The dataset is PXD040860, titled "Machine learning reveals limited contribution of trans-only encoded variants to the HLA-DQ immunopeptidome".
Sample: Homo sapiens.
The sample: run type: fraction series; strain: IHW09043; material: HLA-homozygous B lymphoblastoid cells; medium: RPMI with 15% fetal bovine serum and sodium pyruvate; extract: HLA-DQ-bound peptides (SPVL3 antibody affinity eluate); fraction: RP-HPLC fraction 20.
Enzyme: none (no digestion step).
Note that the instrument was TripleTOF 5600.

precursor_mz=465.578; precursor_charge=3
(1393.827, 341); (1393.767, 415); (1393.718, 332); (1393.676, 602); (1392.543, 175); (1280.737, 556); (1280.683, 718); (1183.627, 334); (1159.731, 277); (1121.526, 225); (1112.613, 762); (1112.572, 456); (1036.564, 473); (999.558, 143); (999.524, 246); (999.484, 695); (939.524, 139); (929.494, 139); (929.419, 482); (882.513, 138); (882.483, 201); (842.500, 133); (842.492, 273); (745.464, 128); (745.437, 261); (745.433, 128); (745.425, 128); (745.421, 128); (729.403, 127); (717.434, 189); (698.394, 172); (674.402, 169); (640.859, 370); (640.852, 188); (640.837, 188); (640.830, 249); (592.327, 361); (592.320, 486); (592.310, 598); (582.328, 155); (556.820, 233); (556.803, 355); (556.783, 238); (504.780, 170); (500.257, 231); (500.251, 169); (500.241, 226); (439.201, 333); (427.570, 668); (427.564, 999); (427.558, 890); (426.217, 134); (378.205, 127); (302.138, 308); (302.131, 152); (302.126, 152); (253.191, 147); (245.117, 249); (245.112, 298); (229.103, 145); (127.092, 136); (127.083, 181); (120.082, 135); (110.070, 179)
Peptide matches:
* GGPALGRSFLHGPE - almost certain
Formula: C62H95N19O18
Share of listed intensity explained: 32%
Bonds covered: 7 of 13
Species: Homo sapiens
Order not shown by the fragments: G6-L10, P13-E14
Peak labels:
y2 +PE 245.112
y3 +G 302.138
y4 +H 439.201
y9 999.484
y9++ 500.251
y10 +L 1112.572
y10++ 556.803
y11 +A 1183.627
y11++ 592.310
y12 +P 1280.683
y12++ 640.837
y12+++ 427.558
b7-NH3 592.320
Imm-H 110.070
Imm-F 120.082